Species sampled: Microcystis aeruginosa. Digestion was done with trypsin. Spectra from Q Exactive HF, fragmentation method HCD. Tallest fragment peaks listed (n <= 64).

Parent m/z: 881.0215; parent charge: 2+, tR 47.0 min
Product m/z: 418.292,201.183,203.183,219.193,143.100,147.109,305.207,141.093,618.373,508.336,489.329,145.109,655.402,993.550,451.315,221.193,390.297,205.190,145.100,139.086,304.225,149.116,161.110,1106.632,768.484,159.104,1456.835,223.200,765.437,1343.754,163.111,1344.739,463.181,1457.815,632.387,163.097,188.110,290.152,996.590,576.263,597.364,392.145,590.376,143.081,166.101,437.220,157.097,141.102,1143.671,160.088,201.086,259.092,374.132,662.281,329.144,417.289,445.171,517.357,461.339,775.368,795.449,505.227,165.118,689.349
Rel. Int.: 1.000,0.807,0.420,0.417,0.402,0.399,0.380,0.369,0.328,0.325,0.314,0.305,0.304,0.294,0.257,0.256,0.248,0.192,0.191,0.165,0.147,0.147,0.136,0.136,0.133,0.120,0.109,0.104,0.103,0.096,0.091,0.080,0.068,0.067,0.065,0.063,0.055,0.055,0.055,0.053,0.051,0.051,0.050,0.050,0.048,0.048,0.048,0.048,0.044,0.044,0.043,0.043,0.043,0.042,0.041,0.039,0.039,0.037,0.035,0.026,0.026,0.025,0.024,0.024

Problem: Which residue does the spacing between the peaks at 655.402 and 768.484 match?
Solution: Delta = 113.082; match: leucine or isoleucine (L/I) (residue mass 113.084).

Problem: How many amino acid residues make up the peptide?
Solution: The peptide has 10 residues.

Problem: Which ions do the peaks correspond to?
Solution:
451.315 → y1 +K[+304.2054]
508.336 → y2 +G
655.402 → y3 +F
768.484 → y4 +I
996.590 → y6 +DI
1143.671 → y7 +F
1343.754 → y9 +AE
418.292 → b1 +[+304.2054]-I
489.329 → b2 +A
618.373 → b3 +E
765.437 → b4 +F
993.550 → b6 +DI
1106.632 → b7 +I
390.297 → a1
461.339 → a2
590.376 → a3
374.132 → int EFD-H2O
392.145 → int EFD
463.181 → int AEFD
505.227 → int EFDI

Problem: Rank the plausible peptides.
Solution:
#1 [+304.2054]-IAEFDIIFGK[+304.2054] [near certain]